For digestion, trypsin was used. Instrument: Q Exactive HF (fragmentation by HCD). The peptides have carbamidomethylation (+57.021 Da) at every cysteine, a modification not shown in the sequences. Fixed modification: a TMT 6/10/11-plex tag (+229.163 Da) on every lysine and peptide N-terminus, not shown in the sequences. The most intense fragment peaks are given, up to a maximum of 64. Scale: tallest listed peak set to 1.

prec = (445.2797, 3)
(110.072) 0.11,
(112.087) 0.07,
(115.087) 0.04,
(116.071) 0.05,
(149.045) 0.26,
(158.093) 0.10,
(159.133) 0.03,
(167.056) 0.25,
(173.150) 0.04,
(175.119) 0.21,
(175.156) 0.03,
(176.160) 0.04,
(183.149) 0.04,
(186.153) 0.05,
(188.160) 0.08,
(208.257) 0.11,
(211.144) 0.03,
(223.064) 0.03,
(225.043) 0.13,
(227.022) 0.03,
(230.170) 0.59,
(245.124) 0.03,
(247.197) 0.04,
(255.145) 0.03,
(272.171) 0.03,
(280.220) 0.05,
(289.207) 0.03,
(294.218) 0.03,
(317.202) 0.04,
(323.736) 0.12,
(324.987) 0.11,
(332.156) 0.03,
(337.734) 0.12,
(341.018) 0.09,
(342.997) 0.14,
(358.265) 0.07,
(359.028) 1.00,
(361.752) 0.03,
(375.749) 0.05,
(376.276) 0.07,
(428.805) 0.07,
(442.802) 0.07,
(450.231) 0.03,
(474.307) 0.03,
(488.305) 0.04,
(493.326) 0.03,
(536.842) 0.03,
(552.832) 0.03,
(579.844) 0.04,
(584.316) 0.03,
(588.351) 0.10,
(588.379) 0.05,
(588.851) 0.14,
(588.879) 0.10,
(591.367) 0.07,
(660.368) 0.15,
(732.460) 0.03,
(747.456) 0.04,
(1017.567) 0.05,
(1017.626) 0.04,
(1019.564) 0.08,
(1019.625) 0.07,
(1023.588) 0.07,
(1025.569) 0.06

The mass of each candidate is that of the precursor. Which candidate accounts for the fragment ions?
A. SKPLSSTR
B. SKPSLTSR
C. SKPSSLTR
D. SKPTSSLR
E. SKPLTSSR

The answer is E, SKPLTSSR. The number of matched b and y ions is 7 for A, 6 for B, 5 for C, 5 for D and 9 for E.

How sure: 0.99
What each peak is:
ion	m/z
imm R-NH3	112.087
y1-NH3	158.093
y1	175.119
cleaved tag	230.170
y2-NH3	245.124
a1	289.207
b1	317.202
y3-NH3	332.156
b2^2	337.734
b4^2	442.802
y4	450.231
b5^2	493.326
b6^2	536.842
y6	660.368
y7	1017.626